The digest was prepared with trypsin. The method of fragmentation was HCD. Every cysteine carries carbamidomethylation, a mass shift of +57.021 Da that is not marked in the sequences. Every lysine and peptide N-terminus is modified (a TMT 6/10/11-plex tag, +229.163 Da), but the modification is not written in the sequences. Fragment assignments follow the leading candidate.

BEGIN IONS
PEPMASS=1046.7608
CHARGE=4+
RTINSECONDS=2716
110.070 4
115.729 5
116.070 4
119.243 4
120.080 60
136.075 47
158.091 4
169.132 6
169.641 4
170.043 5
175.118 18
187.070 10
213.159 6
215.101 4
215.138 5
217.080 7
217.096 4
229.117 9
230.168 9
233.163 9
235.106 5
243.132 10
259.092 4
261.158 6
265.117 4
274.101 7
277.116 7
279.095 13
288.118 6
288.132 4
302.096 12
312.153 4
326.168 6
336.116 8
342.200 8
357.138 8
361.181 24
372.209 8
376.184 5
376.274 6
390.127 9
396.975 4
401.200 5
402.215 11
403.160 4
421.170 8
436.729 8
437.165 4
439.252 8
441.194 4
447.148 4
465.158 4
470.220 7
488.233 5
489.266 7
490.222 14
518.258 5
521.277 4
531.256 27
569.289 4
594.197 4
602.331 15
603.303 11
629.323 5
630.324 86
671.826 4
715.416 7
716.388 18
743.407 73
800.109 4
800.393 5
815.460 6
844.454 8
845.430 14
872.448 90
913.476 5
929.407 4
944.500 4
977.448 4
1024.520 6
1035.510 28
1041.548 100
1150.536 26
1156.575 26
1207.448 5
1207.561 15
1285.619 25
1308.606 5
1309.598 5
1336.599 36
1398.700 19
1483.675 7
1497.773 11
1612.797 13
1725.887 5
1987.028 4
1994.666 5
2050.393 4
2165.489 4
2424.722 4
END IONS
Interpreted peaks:
| m/z | ion |
|---|---|
| 175.118 | y1 +R |
| 361.181 | y3 +GE |
| 490.222 | y4 +E |
| 603.303 | y5 +I |
| 716.388 | y6 +L |
| 845.430 | y7 +E |
| 944.500 | y8 +V |
| 1041.548 | y9 +P |
| 521.277 | y9^2+ |
| 1156.575 | y10 +D |
| 1285.619 | y11 +E |
| 1398.700 | y12 +L |
| 1497.773 | y13 +V |
| 1612.797 | y14 +D |
| 1725.887 | y15 +L |
| 402.215 | b2 +GD |
| 531.256 | b3 +E |
| 630.324 | b4 +V |
| 743.407 | b5 +I |
| 872.448 | b6 +E |
| 1035.510 | b7 +Y |
| 1150.536 | b8 +D |
| 1207.561 | b9 +G |
| 1336.599 | b10 +E |
| 1483.675 | b11 +F |
| 158.091 | y1-NH3 |
| 1024.520 | y9-NH3 |
| 602.331 | a4 |
| 715.416 | a5 |
| 844.454 | a6 |
| 1308.606 | a10 |
| 187.070 | int GE |
| 213.159 | int VI |
| 215.101 | int DV |
| 215.138 | int TL |
| 217.080 | int DT |
| 217.096 | int FS-H2O |
| 229.117 | int EV |
| 233.163 | int FL-CO |
| 235.106 | int FS |
| 243.132 | int IE |
| 261.158 | int FL |
| 274.101 | int SAD |
| 277.116 | int EF |
| 279.095 | int YD |
| 288.118 | int ADT |
| 302.096 | int DGE |
| 312.153 | int DPV |
| 326.168 | int PVE |
| 336.116 | int YDG |
| 342.200 | int EVI |
| 376.184 | int VEF |
| 401.200 | int ADTL |
| 421.170 | int GEFS |
| 439.252 | int PVEL |
| 441.194 | int EDPV |
| 465.158 | int EYDG |
| 489.266 | int LVEF |
| 120.080 | immonium F |
| 136.075 | immonium Y |
| 230.168 | cleaved tag |
| 1309.598 | a10 isotope |
Putative peptide: GDEVIEYDGEFSADTLVEFLLDVLEDPVELIEGER (65%) / GDEVIEYDGEFSADTIVEFLLDVLEDPVELIEGER (30%)